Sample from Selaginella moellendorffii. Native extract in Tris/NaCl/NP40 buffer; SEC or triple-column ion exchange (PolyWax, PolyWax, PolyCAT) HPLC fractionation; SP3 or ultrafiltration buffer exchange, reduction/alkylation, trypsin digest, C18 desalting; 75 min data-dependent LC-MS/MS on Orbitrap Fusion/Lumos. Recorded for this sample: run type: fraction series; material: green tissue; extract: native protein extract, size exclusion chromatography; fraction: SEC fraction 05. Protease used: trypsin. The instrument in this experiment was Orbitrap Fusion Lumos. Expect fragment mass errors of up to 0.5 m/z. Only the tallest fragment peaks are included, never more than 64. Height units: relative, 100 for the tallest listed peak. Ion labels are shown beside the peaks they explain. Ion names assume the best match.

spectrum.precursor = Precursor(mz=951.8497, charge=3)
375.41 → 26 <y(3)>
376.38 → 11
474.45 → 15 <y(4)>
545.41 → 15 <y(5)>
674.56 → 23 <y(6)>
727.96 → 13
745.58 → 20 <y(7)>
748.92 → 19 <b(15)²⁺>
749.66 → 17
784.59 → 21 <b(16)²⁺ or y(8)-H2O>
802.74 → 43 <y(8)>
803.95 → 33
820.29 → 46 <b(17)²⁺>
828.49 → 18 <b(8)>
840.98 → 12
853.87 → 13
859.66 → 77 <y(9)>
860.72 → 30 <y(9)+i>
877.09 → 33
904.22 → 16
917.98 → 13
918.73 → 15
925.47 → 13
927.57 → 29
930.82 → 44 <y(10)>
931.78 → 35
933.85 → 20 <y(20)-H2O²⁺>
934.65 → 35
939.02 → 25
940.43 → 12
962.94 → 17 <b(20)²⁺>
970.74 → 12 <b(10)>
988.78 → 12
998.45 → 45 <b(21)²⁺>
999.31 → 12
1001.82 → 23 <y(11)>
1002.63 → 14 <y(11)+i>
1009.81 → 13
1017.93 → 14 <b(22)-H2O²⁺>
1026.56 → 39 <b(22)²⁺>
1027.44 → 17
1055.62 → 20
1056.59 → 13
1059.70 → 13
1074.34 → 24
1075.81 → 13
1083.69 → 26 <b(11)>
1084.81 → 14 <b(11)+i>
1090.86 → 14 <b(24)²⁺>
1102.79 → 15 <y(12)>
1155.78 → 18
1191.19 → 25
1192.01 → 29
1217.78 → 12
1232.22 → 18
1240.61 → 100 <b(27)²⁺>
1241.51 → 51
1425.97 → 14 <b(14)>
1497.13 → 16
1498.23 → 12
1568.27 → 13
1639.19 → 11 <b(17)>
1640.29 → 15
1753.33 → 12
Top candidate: ILESQGEAAAIQTLAAAITAAGGAEAVSLR
P(correct): 99%
PTMs: none
Elemental formula: C122H209N35O43
Theoretical neutral mass: 2852.5244 Da
Explained intensity: 53%
Measured neutral mass: 2852.527 Da
Stretches of unproven order: I1-A8, Q12-L14, S28-R30